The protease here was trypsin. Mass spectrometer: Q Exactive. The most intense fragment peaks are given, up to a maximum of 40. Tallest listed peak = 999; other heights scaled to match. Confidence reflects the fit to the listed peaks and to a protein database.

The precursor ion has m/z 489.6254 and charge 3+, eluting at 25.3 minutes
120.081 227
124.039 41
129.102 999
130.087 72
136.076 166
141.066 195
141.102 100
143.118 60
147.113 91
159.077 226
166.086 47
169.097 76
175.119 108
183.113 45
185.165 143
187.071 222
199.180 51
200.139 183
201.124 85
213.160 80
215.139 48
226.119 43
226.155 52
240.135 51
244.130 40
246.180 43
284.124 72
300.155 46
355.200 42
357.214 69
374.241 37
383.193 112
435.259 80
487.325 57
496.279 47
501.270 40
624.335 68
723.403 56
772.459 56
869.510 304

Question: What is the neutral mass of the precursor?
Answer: 1465.854 Da, the result of (m/z minus 1.00728) times 3.

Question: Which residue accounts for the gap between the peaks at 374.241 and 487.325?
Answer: The gap amounts to 113.084; the matching residue is leucine or isoleucine (L/I) at residue mass 113.084.

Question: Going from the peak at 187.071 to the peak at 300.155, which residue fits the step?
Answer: Observed 113.084, residue mass 113.084, matched to leucine or isoleucine (L/I).

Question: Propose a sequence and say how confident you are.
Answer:
* GELVAKPGEVIQVK - 0.99

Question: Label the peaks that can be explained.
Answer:
- y1-18, 129.102
- y1-17, 130.087
- y1, 147.113
- a2, 159.077
- b2, 187.071
- y2, 246.180
- int PGE, 284.124
- b3, 300.155
- y3-17, 357.214
- y3, 374.241
- int PGEV, 383.193
- y8^2, 435.259
- y4, 487.325
- int PGEVI, 496.279
- int PGEVIQ, 624.335
- y7, 772.459
- y8, 869.510

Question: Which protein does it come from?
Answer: Inorganic pyrophosphatase (AA0117_g6906, A0A177DNM8, Alternaria alternata), residues 126 to 139.

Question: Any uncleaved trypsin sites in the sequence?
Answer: It has none.

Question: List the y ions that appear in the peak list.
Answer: y1, y2, y3, y4, y7 and y8.